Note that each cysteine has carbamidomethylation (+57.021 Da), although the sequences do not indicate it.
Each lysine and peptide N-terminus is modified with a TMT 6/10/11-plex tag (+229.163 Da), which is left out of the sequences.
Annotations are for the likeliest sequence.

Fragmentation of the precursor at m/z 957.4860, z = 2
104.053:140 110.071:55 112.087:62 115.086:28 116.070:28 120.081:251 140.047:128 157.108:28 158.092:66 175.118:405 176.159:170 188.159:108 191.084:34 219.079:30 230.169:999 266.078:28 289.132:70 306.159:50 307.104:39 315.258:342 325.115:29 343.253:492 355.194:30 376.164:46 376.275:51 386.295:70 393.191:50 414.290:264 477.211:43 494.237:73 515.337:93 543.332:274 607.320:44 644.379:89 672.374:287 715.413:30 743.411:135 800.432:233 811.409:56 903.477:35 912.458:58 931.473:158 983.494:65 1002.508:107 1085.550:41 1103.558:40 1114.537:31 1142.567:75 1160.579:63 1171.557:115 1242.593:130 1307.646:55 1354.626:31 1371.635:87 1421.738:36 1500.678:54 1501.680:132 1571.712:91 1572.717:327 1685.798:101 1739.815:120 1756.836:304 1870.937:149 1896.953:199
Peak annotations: 230.169: whole tag, 343.253: b1, 175.118: y1, 315.258: a1, 672.374: b4, 543.332: b3, 414.290: b2, 120.081: imm(F), 800.432: b6, 931.473: b7, 104.053: imm(M), 743.411: b5, 1242.593: y12, 1171.557: y11, 1002.508: b8, 515.337: a3, 1571.712: y15, 644.379: a4, 1371.635: y13, 1142.567: b10-H2O, 494.237: y4, 289.132: y2-NH3, 386.295: a2, 158.092: y1-NH3, 983.494: y9, 1160.579: b10, 112.087: imm(R-NH3), 912.458: y8, 811.409: y7, 1307.646: b11, 1500.678: y14, 393.191: y3, 306.159: y2, 376.164: y3-NH3, 607.320: y5, 477.211: y4-NH3, 1085.550: b9-H2O, 1103.558: b9, 903.477: a7, 191.084: internal-SM-CO, 1114.537: y10, 715.413: a5, 219.079: internal-SM, 157.108: y1-H2O
Ranked matches:
* LAEEAGMATGFITSMR (0.99)
Modifications: only the fixed ones
Calculated mass: 1912.9590 Da
Mass error: -0.8 ppm
Bonds covered: 15 of 15
Protein: alkaline phosphatase (NEMVEDRAFT_v1g162264, A7RSL3)
Neutral mass: 1912.957 Da
Residues whose order the peaks leave open: none

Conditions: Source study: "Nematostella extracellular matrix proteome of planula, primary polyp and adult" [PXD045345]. The sample under study is from Nematostella vectensis. The sample: material: decellularized mesoglea (extracellular matrix). Cleaved with trypsin. Spectrometer: Q Exactive.